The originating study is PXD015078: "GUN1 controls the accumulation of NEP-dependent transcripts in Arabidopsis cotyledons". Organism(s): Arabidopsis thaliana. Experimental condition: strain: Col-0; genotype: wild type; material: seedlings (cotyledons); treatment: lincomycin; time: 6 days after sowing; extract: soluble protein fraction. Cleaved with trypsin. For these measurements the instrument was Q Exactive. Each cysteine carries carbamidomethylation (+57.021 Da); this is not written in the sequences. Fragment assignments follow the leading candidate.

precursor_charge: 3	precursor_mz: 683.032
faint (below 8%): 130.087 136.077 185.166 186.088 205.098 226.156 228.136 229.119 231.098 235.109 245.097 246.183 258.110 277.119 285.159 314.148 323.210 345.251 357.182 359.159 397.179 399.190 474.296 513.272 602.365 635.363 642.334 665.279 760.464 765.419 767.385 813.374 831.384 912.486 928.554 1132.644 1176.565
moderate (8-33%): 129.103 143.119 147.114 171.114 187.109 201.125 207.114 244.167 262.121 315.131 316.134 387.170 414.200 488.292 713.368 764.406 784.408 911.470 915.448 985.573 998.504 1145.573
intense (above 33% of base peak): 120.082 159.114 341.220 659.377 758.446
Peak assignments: 147.114 [y1]; 246.183 [y2]; 345.251 [y3]; 474.296 [y4]; 659.377 [y6]; 758.446 [y7]; 928.554 [y9]; 985.573 [y10]; 1132.644 [y11]; 171.114 [b2]; 642.334 [b6]; 713.368 [b7]; 784.408 [b8]; 915.448 [b9]; 1176.565 [b12]; 129.103 [y1-18]; 130.087 [y1-17]; 767.385 [b8-17]; 143.119 [a2]; 186.088 [int(GQ)]; 201.125 [int(EV-28)]; 205.098 [int(FG)]; 228.136 [int(LN)]; 229.119 [int(EV)]; 245.097 [int(PM[Oxidation])]; 258.110 [int(QE)]; 262.121 [int(FGG)]; 285.159 [int(VGQ)]; 315.131 [int(GQE)]; 316.134 [int(PM[Oxidation]A)]; 357.182 [int(QEV)]; 387.170 [int(PM[Oxidation]AA)]; 414.200 [int(VGQE)]; 665.279 [int(PM[Oxidation]AAMF)]; 120.082 [imm. F]
Likeliest peptide: AVLNPM[Oxidation]AAMFGGIVGQEVVK (near certain)
Molecular formula: C91H151N23O26S2 | Theoretical neutral mass: 2046.0642 Da | Explained intensity: 61% | Bonds covered: 14 of 19 | Measured neutral mass: 2046.074 Da